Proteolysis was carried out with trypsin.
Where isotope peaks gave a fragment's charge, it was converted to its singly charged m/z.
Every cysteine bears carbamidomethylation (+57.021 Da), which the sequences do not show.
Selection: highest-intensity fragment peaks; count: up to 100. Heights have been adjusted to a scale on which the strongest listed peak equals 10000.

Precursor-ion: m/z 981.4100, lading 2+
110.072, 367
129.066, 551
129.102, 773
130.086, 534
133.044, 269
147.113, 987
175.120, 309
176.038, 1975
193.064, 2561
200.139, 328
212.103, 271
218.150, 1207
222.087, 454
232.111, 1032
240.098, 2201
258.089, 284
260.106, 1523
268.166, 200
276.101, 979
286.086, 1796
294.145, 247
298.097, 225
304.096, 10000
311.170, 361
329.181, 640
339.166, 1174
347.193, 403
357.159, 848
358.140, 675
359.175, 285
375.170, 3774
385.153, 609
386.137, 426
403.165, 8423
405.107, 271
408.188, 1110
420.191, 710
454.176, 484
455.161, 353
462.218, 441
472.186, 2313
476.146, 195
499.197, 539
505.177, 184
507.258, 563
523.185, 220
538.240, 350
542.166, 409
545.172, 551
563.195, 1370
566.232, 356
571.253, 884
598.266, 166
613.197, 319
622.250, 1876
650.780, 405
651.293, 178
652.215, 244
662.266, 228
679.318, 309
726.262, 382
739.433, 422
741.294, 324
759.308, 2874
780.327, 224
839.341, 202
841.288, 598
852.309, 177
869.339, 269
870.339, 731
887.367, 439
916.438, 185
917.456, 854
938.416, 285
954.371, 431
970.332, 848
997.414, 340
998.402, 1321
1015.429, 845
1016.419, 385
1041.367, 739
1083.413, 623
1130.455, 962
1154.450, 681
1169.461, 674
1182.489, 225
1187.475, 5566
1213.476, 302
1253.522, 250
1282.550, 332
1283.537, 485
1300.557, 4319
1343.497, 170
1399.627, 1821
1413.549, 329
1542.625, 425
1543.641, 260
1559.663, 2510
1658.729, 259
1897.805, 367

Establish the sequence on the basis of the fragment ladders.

Precursor: m/z 981.4100; charge: 2+; neutral mass: 1960.805 Da.

y series, read from the C-terminus, beginning at water plus a proton (19.018):
y1 147.113: +128.095 = K
y2 218.150: +71.037 = A
y3 347.193: +129.043 = E
y4 462.218: +115.025 = D
y5 622.250: +160.032 = C(+57.02)
y6 759.308: +137.058 = H
y7 887.367: +128.059 = Q
y8 1015.429: +128.062 = Q
y9 1130.455: +115.026 = D
y10 1187.475: +57.020 = G
y11 1300.557: +113.082 = L/I
y12 1399.627: +99.070 = V
y13 1559.663: +160.036 = C(+57.02)
y14 1658.729: +99.066 = V
From the final y ion to the full peptide (MH+): 303.08 = a gap, left open

b ladder, read from the N-terminal end, beginning with a proton (1.007):
b1 176.038: +175.031 = M(+15.99) with the terminal +27.99
b2 304.096: +128.058 = Q
b3 403.165: +99.069 = V
b4 563.195: +160.030 = C(+57.02)
b5 662.266: +99.071 = V

It matches [Formyl]-M[Oxidation]QVCVLGDQQHCDEAK, which is 1960.808 Da by calculation. These steps cannot tell L from I.

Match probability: 0.90
Interpreted peaks: 110.072 [H immonium], 129.102 [y(1)-H2O], 130.086 [y(1)-NH3], 133.044 [C(cam) immonium], 147.113 [y(1)], 176.038 [b(1)], 200.139 [y(2)-H2O], 218.150 [y(2)], 232.111 [VC-CO internal], 240.098 [b(2)-CH4SO], 260.106 [VC internal], 276.101 [a(2)], 286.086 [b(2)-H2O], 298.097 [HC internal], 304.096 [b(2)], 329.181 [y(3)-H2O], 339.166 [b(3)-CH4SO], 347.193 [y(3)], 359.175 [VCV internal], 375.170 [a(3)], 385.153 [b(3)-H2O], 386.137 [b(3)-NH3], 403.165 [b(3)], 405.107 [CDE internal], 462.218 [y(4)], 476.146 [CDEA internal], 499.197 [b(4)-CH4SO], 542.166 [HCDE internal], 563.195 [b(4)], 598.266 [b(5)-CH4SO], 622.250 [y(5)], 650.780 [y(11)++], 662.266 [b(5)], 741.294 [y(6)-H2O], 759.308 [y(6)], 780.327 [y(13)++], 870.339 [y(7)-NH3], 887.367 [y(7)], 997.414 [y(8)-H2O], 998.402 [y(8)-NH3], 1015.429 [y(8)], 1130.455 [y(9)], 1169.461 [y(10)-H2O], 1187.475 [y(10)], 1282.550 [y(11)-H2O], 1283.537 [y(11)-NH3], 1300.557 [y(11)], 1399.627 [y(12)], 1542.625 [y(13)-NH3], 1543.641 [y(13)-NH3 isotope], 1559.663 [y(13)], 1658.729 [y(14)]